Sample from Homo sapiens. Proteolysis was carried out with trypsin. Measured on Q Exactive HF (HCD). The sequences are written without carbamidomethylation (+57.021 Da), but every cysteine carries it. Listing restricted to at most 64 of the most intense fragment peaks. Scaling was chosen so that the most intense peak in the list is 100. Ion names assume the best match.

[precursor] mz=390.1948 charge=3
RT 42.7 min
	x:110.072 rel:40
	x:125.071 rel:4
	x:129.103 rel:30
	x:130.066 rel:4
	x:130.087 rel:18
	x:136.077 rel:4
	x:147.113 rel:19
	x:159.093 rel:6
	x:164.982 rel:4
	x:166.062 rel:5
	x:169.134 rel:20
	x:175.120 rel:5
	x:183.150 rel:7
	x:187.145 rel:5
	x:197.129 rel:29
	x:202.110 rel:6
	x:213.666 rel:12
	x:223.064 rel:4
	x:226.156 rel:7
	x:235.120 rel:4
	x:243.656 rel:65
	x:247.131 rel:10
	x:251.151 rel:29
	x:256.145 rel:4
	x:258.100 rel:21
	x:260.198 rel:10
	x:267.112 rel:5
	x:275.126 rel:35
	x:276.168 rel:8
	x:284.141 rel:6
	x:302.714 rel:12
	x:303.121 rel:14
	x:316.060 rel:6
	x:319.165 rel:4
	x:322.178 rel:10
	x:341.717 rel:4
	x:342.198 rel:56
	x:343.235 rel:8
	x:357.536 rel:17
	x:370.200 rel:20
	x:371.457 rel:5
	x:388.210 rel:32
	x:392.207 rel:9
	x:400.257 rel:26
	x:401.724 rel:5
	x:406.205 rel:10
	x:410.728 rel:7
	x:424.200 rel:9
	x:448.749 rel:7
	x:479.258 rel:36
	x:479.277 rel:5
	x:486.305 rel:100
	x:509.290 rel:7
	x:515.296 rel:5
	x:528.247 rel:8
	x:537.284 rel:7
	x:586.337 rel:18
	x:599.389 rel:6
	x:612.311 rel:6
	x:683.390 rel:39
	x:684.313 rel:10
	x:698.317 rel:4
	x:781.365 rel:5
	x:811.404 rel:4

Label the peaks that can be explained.
110.07: immonium H, 129.10: y1-H2O, 130.09: y1-NH3, 147.11: y1, 159.09: immonium W, 235.12: int. HP, 247.13: int. HH-CO, 251.15: b2, 256.15: int. PW-CO, 260.20: y2, 275.13: int. HH, 284.14: int. PW, 342.20: y6-H3PO4++, 343.24: y3-H3PO4, 357.54: precursor-H3PO4+++, 370.20: b3-H2O, 388.21: b3, 400.26: y4-H3PO4, 406.21: b7-H3PO4++, 410.73: y7-H3PO4++, 479.26: y8-H3PO4++, 528.25: y8++, 586.34: y5-H3PO4, 683.39: y6-H3PO4, 684.31: y5, 781.37: y6, 811.40: b7-H3PO4

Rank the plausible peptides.
#1 IHHPWGT[Phospho]IK (0.99)

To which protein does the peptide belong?
E3 ubiquitin-protein ligase TRIM36 (TRIM36, Q9NQ86), residues 185 to 193.

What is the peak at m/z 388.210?
At m/z 388.210: b3, corresponding to the first 3 residues (IHH), charge 1+.